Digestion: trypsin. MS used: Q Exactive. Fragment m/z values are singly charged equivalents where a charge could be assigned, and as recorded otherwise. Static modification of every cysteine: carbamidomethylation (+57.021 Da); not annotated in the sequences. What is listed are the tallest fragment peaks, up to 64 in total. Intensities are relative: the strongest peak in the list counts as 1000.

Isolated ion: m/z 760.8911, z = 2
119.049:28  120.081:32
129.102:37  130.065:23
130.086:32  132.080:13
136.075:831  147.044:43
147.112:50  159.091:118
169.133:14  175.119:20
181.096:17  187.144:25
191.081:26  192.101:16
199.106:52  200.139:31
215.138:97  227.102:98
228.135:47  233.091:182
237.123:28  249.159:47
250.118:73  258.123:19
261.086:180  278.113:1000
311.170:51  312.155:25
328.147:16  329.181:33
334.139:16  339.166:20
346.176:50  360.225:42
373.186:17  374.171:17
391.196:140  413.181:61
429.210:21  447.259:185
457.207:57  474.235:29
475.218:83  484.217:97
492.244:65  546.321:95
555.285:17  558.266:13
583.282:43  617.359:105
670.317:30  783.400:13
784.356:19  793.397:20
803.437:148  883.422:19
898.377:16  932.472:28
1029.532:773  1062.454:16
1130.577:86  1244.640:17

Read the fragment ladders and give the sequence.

Taking the precursor at m/z 760.8911 with its charge of 2+, we get a neutral mass of 1519.768 Da.

Take water plus a proton (19.018) as the start and read the y series from the C-terminus:
y1 147.112: +128.094 = K
y? 360.225: +213.113 = a gap consistent with G + R, or N + V
y? 447.259: +87.034 = S
y? 546.321: +99.062 = V
y? 617.359: +71.038 = A
y? 803.437: +186.078 = W
y? 932.472: +129.035 = E
y? 1029.532: +97.060 = P
y? 1130.577: +101.045 = T
The whole peptide (MH+) lies 390.20 above the last y ion, matching a stretch of undetermined residues

The b series goes from the N-terminus, and its starting value is a proton (1.007):
b2 278.113: +277.106 = a gap consistent with N + Y
b3 391.196: +113.083 = L/I
b4 492.244: +101.048 = T

Result: [gap 277.106]LTPEWAVS[gap 213.113]K, incomplete where a mass is shown. L is written for L/I.

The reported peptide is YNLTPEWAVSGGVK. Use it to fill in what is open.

The gap of 277.106 is YN, calculated 277.106.
The gap of 213.113 is GGV, calculated 213.111.
Total: 1519.767 Da calculated, 1519.768 Da from the precursor.

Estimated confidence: 99%
Annotated peaks:
| m/z | ion |
|---|---|
| 278.113 | b2 |
| 136.075 | imm Y |
| 1029.532 | y10 |
| 447.259 | y5 |
| 261.086 | b2-NH3 |
| 803.437 | y8 |
| 391.196 | b3 |
| 159.091 | imm W |
| 617.359 | y7 |
| 227.102 | int(PE) |
| 484.217 | int(PEWA) |
| 215.138 | int(LT) |
| 546.321 | y6 |
| 1130.577 | y11 |
| 475.218 | b4-NH3 |
| 250.118 | a2 |
| 492.244 | b4 |
| 413.181 | int(PEW) |
| 199.106 | int(TP) |
| 311.170 | int(NLT-H2O) |
| 147.112 | y1 |
| 228.135 | int(NL) |
| 583.282 | int(PEWAV) |
| 360.225 | y4 |
| 129.102 | y1-H2O |
| 329.181 | int(NLT) |
| 130.086 | y1-NH3 |
| 200.139 | int(NL-CO) |
| 670.317 | int(PEWAVS) |
| 474.235 | b4-H2O |
| 932.472 | y9 |
| 187.144 | int(LT-CO) |
| 258.123 | int(WA) |
| 181.096 | int(TP-H2O) |
| 373.186 | b3-H2O |
| 374.171 | b3-NH3 |
| 328.147 | int(TPE) |